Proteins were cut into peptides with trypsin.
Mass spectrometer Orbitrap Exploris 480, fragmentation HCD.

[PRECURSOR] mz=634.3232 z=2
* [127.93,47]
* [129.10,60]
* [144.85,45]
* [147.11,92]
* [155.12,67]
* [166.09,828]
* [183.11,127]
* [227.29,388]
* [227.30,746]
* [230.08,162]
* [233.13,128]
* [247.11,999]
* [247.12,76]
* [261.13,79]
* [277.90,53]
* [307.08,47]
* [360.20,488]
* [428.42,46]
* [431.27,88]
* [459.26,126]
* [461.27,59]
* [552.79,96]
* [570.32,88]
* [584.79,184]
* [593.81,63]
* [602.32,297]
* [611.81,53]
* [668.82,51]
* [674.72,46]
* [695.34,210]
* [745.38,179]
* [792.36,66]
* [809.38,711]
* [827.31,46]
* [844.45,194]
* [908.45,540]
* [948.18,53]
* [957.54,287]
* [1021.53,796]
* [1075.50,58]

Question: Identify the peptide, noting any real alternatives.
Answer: VM[Oxidation]LVNSM[Oxidation]NTVK, probability 99%

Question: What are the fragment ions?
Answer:
m/z 147.11: y1
m/z 461.27: y4
m/z 695.34: y6
m/z 809.38: y7
m/z 908.45: y8
m/z 1021.53: y9
m/z 584.79: y10^2
m/z 247.11: b2
m/z 360.20: b3
m/z 459.26: b4
m/z 129.10: y1-H2O
m/z 745.38: y7-CH4SO
m/z 792.36: y7-NH3
m/z 844.45: y8-CH4SO
m/z 957.54: y9-CH4SO
m/z 552.79: y10-CH4SO^2
m/z 183.11: b2-CH4SO
m/z 431.27: a4
m/z 602.32: precursor-CH4SO^2
m/z 233.13: M[Oxidation]L-CO internal
m/z 261.13: M[Oxidation]L internal